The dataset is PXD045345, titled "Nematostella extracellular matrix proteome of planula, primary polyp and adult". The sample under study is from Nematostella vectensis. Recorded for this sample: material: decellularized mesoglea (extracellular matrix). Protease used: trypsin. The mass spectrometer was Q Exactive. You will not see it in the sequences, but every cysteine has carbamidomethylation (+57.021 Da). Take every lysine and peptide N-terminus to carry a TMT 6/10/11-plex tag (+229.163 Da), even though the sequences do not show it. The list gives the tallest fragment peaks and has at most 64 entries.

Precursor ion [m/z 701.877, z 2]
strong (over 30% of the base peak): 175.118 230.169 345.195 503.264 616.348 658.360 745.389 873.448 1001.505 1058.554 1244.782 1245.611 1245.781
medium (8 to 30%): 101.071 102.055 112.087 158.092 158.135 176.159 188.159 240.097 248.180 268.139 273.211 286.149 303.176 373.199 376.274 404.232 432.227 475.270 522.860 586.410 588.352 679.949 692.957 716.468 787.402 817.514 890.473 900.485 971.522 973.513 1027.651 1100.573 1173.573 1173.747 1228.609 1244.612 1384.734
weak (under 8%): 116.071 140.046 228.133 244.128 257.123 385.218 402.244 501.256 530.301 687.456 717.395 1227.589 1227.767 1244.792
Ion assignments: y_1 +R (175.118); y_2 +Q (303.176); y_3 +V (402.244); y_4 +Q (530.301); y_5 +Q (658.360); y_6 +E (787.402); y_7 +L (900.485); y_8 +A (971.522); y_9 +S (1058.554); b_1 +D (345.195); b_2 +S (432.227); b_3 +A (503.264); b_4 +L (616.348); b_5 +E (745.389); b_6 +Q (873.448); b_7 +Q (1001.505); b_8 +V (1100.573); y_1-NH3 (158.092); y_2-NH3 (286.149); y_3-NH3 (385.218); a_2 (404.232); a_3 (475.270); a_4 (588.352); a_5 (717.395); a_7 (973.513); internal QV (228.133); internal QQ (257.123); immonium Q (101.071); immonium E (102.055); immonium R-NH3 (112.087); intact tag (230.169)
Candidates, best first: {"DSALEQQVQR": "99%"}
Mods: only the fixed ones
Formula: C55[13C]4H100N17[15N]O21
Theoretical neutral mass: 1401.7415 Da
Explained intensity: 56%
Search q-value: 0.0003